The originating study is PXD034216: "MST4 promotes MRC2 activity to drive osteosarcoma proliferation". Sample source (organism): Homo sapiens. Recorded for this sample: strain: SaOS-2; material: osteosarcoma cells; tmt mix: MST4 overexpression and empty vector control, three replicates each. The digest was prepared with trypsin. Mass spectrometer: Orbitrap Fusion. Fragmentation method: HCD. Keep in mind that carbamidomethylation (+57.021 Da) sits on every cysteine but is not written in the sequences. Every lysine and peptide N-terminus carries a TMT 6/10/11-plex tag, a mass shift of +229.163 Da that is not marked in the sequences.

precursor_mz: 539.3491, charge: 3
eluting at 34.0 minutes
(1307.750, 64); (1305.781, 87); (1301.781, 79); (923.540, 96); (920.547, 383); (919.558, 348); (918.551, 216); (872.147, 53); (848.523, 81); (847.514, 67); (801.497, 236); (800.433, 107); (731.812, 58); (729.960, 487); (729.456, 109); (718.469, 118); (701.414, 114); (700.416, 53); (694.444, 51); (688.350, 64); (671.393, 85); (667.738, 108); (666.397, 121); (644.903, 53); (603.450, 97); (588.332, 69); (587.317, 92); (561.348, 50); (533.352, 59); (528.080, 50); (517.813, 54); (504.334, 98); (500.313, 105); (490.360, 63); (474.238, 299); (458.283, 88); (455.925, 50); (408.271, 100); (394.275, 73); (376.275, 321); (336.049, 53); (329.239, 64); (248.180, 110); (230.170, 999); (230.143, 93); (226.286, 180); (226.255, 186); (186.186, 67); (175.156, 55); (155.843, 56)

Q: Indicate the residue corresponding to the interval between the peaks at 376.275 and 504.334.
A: With a residue mass of 128.059, glutamine (Q) matches the gap of 128.059.

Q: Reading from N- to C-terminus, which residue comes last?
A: K, that is, lysine.

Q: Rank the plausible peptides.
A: VEKPSLQK (0.98)

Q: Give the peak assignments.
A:
230.170  cleaved tag
329.239  b1
376.275  y1
408.271  b3²⁺
458.283  b2
500.313  b5²⁺
504.334  y2
533.352  prec-H2O³⁺
801.497  y5

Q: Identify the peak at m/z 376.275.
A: That peak, m/z 376.275, is y1: the last residue (K), charge 1+.